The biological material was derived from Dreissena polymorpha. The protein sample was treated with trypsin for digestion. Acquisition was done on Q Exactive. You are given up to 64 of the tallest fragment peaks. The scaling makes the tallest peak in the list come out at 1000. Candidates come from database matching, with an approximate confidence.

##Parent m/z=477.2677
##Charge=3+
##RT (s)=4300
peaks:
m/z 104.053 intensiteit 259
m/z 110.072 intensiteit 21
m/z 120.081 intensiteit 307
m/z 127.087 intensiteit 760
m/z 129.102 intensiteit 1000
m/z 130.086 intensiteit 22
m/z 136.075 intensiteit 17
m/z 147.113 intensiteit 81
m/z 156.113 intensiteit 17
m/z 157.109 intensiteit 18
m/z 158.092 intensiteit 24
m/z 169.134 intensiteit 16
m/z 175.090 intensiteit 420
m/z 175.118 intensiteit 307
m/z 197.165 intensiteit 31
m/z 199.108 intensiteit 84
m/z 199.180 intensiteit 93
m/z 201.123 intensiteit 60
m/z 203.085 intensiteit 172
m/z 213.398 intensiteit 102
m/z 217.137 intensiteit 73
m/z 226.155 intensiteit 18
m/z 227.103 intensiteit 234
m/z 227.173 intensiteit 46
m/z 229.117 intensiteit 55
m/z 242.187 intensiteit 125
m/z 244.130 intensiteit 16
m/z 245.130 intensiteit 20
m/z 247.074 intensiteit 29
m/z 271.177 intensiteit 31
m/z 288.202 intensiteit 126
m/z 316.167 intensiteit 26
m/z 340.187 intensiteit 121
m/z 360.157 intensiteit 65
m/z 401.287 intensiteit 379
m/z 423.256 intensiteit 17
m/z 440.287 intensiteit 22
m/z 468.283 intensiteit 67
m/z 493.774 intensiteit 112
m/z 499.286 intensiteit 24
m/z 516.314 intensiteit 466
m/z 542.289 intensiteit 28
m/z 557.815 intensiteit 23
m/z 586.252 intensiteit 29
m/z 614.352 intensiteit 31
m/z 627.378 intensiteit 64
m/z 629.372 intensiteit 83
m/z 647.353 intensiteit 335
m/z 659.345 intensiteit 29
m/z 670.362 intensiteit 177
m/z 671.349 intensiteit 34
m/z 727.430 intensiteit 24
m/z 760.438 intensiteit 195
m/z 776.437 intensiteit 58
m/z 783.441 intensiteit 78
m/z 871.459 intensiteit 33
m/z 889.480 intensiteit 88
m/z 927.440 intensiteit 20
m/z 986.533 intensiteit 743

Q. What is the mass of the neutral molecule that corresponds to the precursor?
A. Result 1428.781 Da; calc: (m/z − 1.00728) × 3.

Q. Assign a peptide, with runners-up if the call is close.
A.
* AMLKPEIMDLIR [secure, 99%]

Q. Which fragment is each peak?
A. M immonium 104.053; y1-H2O 157.109; y1-NH3 158.092; a2 175.090; y1 175.118; int. PE-CO 199.108; int. LI-CO 199.180; int. DL-CO 201.123; b2 203.085; int. ML-CO 217.137; int. KP 226.155; int. PE 227.103; int. LI 227.173; int. DL 229.117; int. LK 242.187; int. ML 245.130; int. MD 247.074; y2-NH3 271.177; y2 288.202; b3 316.167; int. PEI 340.187; int. IMD 360.157; y3 401.287; int. LKPE 468.283; y8++ 493.774; y4-NH3 499.286; y4 516.314; y9++ 557.815; int. PEIMD 586.252; y5 647.353; b6 670.362; y6 760.438; b7 783.441; y7 889.480; y8 986.533

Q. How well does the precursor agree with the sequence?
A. The theoretical m/z is 477.2684, which gives an error of -1.4 ppm.

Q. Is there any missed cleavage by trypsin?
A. No site was missed.